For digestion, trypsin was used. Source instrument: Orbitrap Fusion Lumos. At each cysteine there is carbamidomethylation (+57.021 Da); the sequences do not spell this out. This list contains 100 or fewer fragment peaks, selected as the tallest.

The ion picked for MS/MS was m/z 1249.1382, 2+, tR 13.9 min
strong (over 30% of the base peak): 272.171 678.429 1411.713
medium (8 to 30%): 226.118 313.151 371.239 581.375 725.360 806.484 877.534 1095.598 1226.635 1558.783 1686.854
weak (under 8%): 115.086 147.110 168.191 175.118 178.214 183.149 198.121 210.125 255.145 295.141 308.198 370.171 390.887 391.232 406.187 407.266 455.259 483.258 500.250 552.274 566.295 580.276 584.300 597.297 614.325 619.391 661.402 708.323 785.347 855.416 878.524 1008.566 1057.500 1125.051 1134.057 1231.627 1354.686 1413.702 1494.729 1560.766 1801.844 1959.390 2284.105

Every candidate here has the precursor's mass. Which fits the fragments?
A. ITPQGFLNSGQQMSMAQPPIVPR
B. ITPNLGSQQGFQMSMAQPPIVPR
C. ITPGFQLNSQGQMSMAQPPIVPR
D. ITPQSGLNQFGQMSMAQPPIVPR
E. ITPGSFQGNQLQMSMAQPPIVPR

The peptide is ITPQSGLNQFGQMSMAQPPIVPR (D).

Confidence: 0.99
Fragment matches:
mz,ion
175.118,y1
272.171,y2
371.239,y3
581.375,y5
678.429,y6
806.484,y7
877.534,y8
1008.566,y9
1095.598,y10
1226.635,y11
1354.686,y12
1411.713,y13
1558.783,y14
1686.854,y15
584.300,b6
255.145,y2-NH3
661.402,y6-NH3
566.295,b6-H2O
1801.844,b17-H2O
198.121,int(PQ-CO)
226.118,int(PQ)
295.141,int(PQS-H2O)
308.198,int(PPI)
313.151,int(PQS)
370.171,int(PQSG)
407.266,int(PPIV)
483.258,int(PQSGL)
597.297,int(PQSGLN)